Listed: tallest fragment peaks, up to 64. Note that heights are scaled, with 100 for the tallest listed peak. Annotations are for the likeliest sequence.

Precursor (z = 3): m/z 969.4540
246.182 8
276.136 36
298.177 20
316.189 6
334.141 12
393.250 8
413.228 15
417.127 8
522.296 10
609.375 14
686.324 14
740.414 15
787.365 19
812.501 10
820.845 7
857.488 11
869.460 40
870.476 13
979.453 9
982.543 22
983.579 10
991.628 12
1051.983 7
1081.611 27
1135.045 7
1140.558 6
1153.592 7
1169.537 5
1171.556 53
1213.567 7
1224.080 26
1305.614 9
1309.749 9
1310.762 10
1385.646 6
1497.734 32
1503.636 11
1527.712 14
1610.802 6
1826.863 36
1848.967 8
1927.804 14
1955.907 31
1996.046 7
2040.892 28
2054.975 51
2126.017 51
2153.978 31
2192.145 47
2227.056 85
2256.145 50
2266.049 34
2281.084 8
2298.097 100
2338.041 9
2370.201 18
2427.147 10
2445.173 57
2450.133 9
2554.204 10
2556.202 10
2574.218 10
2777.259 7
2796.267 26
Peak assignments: 246.182 is y2, 334.141 is b3, 393.250 is y3, 522.296 is y4, 1140.558 is y21-18^2+, 1385.646 is y11, 1527.712 is y13, 1826.863 is y16, 1955.907 is y17, 2054.975 is y18, 2126.017 is y19, 2227.056 is y20, 2281.084 is y21-17, 2298.097 is y21, 2427.147 is y22-18, 2445.173 is y22, 2556.202 is y23-17
Peptide: GEFQFATAVEGLEAAYARDENDEFVK [99%]
PTMs: none | Calculated mass: 2905.3406 Da | Share of listed intensity explained: 38% | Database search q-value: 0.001 | Measured neutral mass: 2905.340 Da | Order taken from the database: G1-F3, G11-E13, Y16-D22, V25-K26

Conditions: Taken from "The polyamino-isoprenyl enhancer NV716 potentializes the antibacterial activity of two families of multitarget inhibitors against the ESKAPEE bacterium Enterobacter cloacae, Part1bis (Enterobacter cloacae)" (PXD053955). The specimen is from Enterobacter cloacae. Conditions of this sample: strain: ATCC 23355; material: cell lysate; extract: streptavidin enrichment of click-labelled proteins. Protease for the digest: trypsin. Analysis was carried out on Q Exactive Plus. These are deconvoluted peaks, so an ion of higher charge, the precursor included, can appear at its 1+ m/z.